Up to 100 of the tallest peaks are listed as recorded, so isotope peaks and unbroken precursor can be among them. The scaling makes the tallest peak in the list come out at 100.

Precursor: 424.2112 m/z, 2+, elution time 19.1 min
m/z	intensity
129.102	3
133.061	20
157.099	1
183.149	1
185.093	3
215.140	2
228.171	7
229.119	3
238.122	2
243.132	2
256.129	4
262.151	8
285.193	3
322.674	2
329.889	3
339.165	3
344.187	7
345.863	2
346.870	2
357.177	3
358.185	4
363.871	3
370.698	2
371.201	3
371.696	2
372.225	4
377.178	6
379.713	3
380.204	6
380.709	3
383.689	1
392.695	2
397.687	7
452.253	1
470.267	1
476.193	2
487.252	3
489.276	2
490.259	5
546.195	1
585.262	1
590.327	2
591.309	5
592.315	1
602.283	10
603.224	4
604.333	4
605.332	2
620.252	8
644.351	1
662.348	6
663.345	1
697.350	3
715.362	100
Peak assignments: 133.061 -> y1 +N, 620.252 -> y6, 228.171 -> b2 +KV, 285.193 -> b3 +G, 372.225 -> b4 +S, 487.252 -> b5 +D, 602.283 -> b6 +D, 715.362 -> b7 +L, 358.185 -> b7^2, 229.119 -> y2-17, 603.224 -> y6-17, 697.350 -> b7-18, 129.102 -> int. VG-28, 157.099 -> int. VG
Match: KVGSDDLN (99%)
Modified residues: none | Molecular formula: C34H58N10O15 | Theoretical neutral mass: 846.4083 Da | Precursor mass error: -0.5 ppm | Bonds covered: 6 of 7 | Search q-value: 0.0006 | Organism: Plasmodium falciparum | Precursor neutral mass: 846.408 Da | Specificity: one end was not made by the enzyme | Order not shown by the fragments: K1-V2

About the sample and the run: Biological source: Plasmodium falciparum 3D7. Recorded for this sample: material: schizonts (in human erythrocytes); extract: anti-HA immunoprecipitate, SDS-PAGE gel band; fraction: gel band A. Protein digestion was performed with trypsin. Instrument: Orbitrap Fusion Lumos; fragmentation: CID.